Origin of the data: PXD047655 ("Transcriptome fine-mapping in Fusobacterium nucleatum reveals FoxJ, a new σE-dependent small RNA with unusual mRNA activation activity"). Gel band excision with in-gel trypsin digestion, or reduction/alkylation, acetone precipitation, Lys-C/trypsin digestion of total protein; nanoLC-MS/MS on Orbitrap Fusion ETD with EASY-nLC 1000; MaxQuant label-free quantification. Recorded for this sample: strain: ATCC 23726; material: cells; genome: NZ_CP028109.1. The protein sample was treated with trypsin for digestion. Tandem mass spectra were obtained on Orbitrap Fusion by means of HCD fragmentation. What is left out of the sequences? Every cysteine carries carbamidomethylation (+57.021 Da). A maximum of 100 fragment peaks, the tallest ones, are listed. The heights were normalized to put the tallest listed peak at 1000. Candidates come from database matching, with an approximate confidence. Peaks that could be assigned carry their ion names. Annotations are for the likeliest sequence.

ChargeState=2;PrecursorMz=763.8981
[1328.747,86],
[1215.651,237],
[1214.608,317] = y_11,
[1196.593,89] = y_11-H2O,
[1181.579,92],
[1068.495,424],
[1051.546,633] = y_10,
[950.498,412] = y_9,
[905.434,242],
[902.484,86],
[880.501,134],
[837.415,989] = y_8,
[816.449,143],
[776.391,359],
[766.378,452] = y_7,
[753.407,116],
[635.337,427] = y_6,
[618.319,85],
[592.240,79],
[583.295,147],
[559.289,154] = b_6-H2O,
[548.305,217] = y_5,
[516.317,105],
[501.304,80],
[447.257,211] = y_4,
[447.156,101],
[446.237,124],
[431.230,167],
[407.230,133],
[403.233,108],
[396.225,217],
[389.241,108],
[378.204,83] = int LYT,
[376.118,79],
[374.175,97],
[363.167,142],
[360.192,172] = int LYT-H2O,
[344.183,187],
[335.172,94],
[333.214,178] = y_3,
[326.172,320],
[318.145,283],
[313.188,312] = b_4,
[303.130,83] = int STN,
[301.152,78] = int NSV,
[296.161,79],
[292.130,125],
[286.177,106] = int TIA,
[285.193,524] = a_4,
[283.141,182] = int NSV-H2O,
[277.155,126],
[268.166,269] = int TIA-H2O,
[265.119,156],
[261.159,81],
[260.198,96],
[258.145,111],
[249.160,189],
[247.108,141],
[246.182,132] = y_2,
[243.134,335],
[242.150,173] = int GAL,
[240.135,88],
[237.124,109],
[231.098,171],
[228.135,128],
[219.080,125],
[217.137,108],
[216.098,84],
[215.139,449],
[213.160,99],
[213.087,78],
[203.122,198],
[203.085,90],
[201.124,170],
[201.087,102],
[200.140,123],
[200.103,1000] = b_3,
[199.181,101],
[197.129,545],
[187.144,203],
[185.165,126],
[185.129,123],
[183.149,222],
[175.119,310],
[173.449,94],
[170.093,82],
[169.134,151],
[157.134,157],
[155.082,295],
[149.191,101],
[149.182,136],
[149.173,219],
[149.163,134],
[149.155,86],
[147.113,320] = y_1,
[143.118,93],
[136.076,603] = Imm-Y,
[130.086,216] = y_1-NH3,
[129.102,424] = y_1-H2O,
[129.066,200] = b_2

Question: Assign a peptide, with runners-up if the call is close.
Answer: AGALYTIAMSTNSVK
Reliability: 99%